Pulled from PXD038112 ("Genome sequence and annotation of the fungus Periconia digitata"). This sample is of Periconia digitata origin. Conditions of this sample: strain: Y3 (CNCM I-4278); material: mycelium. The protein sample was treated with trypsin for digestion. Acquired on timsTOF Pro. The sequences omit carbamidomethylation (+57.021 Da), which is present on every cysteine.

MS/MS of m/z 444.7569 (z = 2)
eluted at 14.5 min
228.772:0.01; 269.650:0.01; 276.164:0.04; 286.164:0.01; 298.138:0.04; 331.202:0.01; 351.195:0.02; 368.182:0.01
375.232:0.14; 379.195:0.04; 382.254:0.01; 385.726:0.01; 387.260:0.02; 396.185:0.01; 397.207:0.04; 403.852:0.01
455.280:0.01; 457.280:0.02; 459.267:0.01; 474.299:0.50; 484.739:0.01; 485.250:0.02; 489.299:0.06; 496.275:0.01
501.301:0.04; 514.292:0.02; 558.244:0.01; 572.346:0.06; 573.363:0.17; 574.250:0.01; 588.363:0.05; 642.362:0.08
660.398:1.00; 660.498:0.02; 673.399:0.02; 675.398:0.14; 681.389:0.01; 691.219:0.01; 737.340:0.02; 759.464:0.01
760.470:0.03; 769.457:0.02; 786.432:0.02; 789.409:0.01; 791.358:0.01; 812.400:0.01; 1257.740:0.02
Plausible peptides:
#1 EVSVVVTR [99%]
Formula: C38H69N11O13
Precursor mass error: -9.4 ppm
Share of listed intensity explained: 68%
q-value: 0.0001
Observed mass: 887.499 Da
Stretches of unproven order: T7-R8
Identified fragments:
276.16  y2
298.14  b3-H2O
375.23  y3
397.21  b4-H2O
474.30  y4
496.28  b5-H2O
573.36  y5
660.40  y6
759.46  y7